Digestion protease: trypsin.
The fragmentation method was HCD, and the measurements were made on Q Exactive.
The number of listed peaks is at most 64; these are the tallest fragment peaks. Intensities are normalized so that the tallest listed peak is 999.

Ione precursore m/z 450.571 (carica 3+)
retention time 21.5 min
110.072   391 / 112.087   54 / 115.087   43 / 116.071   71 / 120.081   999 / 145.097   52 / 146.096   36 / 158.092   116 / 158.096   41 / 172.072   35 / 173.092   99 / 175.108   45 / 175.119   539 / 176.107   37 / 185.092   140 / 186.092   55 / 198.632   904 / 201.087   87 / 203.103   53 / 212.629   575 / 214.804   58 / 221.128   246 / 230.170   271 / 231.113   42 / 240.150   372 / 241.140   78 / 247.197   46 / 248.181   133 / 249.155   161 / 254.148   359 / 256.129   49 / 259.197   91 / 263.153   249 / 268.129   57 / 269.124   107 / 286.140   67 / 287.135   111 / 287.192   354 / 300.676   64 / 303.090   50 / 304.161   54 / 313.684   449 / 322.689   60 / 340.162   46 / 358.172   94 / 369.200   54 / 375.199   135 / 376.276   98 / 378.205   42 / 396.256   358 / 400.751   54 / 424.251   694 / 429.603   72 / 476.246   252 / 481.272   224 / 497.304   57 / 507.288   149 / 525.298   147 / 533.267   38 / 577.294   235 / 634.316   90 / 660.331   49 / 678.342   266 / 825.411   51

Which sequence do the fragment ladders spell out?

With m/z 450.571 and charge 3+, the precursor has a neutral mass of 1348.691 Da.

y series from the C-terminal end, starting value H2O + H+ (19.018):
y1 175.119: +156.101 = R
y2 304.161: +129.042 = E
y3 375.199: +71.038 = A
y4 476.246: +101.047 = T
y5 577.294: +101.048 = T
y6 678.342: +101.048 = T
y7 825.411: +147.069 = F
Step from the final y ion to the whole peptide (MH+): 524.29 = a gap, not read here

The b ladder begins at 1.007 (a proton) and is read from the N-terminus:
b1 287.192: +286.185 = G with the terminal +229.16
b2 424.251: +137.059 = H
b3 525.298: +101.047 = T

The peptide comes out as (+229.16)-GHTFTTTAER, calculated mass 1348.694 Da.

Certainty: 0.99
Peak identities: 175.119 = y1+ +R, 304.161 = y2+ +E, 375.199 = y3+ +A, 476.246 = y4+ +T, 577.294 = y5+ +T, 678.342 = y6+ +T, 825.411 = y7+ +F, 287.192 = b1+ +(+229.16)-G, 424.251 = b2+ +H, 212.629 = b2++, 525.298 = b3+ +T, 263.153 = b3++, 158.092 = y1-NH3+, 287.135 = y2-NH3+, 358.172 = y3-NH3+, 660.331 = y6-H2O+, 507.288 = b3-H2O+, 254.148 = b3-H2O++, 378.205 = b5-H2O++, 259.197 = a1+, 396.256 = a2+, 497.304 = a3+, 145.097 = TA-CO internal, 173.092 = TA internal, 175.108 = TT-CO internal, 185.092 = TT-H2O internal, 201.087 = AE internal, 203.103 = TT internal, 110.072 = immonium H, 112.087 = immonium R-NH3, 120.081 = immonium F, 230.170 = whole tag